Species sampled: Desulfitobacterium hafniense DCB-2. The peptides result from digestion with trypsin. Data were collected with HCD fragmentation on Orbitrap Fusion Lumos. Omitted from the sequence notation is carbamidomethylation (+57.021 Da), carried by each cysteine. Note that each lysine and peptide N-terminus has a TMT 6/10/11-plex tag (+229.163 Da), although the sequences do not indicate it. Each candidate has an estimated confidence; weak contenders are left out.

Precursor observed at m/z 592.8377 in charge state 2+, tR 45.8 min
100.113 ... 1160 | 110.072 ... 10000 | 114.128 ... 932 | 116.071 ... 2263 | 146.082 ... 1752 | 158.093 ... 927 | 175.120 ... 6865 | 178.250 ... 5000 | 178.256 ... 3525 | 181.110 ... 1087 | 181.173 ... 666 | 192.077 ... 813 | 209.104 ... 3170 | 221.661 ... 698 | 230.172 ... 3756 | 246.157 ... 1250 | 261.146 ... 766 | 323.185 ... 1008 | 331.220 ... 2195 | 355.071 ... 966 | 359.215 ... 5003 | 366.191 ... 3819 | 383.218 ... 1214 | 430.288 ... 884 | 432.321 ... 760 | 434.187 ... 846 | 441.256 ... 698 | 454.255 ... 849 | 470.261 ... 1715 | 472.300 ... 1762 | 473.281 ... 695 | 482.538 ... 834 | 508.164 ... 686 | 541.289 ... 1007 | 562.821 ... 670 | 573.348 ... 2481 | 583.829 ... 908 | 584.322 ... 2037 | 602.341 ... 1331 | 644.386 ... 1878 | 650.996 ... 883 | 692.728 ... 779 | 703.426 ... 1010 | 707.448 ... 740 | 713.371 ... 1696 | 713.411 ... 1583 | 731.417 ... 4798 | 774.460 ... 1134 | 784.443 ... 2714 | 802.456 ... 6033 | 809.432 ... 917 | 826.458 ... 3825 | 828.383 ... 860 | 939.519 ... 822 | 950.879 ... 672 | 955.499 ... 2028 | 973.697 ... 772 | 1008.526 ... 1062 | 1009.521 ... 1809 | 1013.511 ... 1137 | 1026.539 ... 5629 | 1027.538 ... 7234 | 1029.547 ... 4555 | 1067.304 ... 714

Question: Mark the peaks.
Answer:
mz,ion
175.120,y1 +R
246.157,y2 +A
383.218,y3 +H
454.255,y4 +A
541.289,y5 +S
713.371,y7 +TA
826.458,y8 +L
359.215,b1 +E
472.300,b2 +L
573.348,b3 +T
644.386,b4 +A
731.417,b5 +S
802.456,b6 +A
939.519,b7 +H
470.261,b7^2+
158.093,y1-NH3
366.191,y3-NH3
809.432,y8-NH3
713.411,b5-H2O
784.443,b6-H2O
331.220,a1
703.426,a5
774.460,a6
583.829,p-H2O^2+
584.322,p-NH3^2+
181.110,internal-AH-CO
209.104,internal-AH
110.072,H immonium
230.172,cleaved tag

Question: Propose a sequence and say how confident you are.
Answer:
1. ELTASAHAR, probability 99%